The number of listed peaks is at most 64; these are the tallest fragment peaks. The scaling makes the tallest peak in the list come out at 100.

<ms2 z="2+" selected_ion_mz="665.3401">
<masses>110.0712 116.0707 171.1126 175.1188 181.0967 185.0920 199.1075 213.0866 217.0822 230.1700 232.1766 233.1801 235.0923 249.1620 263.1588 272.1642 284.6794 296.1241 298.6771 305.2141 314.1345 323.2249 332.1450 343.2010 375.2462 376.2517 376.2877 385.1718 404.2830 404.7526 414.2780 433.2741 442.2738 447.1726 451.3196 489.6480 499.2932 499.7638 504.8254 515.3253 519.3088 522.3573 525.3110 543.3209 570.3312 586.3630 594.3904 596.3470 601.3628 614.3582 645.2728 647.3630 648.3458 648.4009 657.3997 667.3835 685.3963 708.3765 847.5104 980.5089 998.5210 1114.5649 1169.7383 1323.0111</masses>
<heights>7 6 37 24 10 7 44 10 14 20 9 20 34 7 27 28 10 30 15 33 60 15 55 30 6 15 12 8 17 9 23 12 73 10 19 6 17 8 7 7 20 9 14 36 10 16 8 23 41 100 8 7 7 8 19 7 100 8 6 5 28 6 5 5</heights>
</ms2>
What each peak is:
- 614.3582: b3
- 685.3963: b4
- 442.2738: b1
- 314.1345: y3-H2O
- 332.1450: y3
- 199.1075: PT internal
- 171.1126: PT-CO internal
- 543.3209: b2
- 235.0923: y2
- 305.2141: intact tag
- 998.5210: b7
- 596.3470: b3-H2O
- 414.2780: a1
- 657.3997: a4
- 586.3630: a3
- 217.0822: y2-H2O
- 525.3110: b2-H2O
- 447.1726: y4
- 213.0866: DP internal
- 181.0967: PT-H2O internal
- 499.7638: b7++
- 645.2728: y6
- 385.1718: APTD internal
- 667.3835: b4-H2O
- 515.3253: a2
- 110.0712: imm. H
- 185.0920: DP-CO internal
- 980.5089: b7-H2O
First choice: (tmtpro)-HTAAPTDPTD, probability 90%
Modifications: a TMTpro tag on the N-terminus; Calculated mass: 1328.6533 Da; Protein: Proteolipid protein 2 (Plp2, Q9R1Q7); Residues: 141-150; Protein's organism: Mus musculus; Peptide ends: one end was not made by the enzyme; Residues whose order the peaks leave open: P5-T6, T9-D10

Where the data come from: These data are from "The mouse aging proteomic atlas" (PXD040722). Sample species: Mus musculus. Recorded for this sample: strain: C57BL/6J; genotype: wild type; mixed in run: ages 6, 15, 24 and 30 months. Protease used: trypsin. The measurements were made on Orbitrap Fusion Lumos.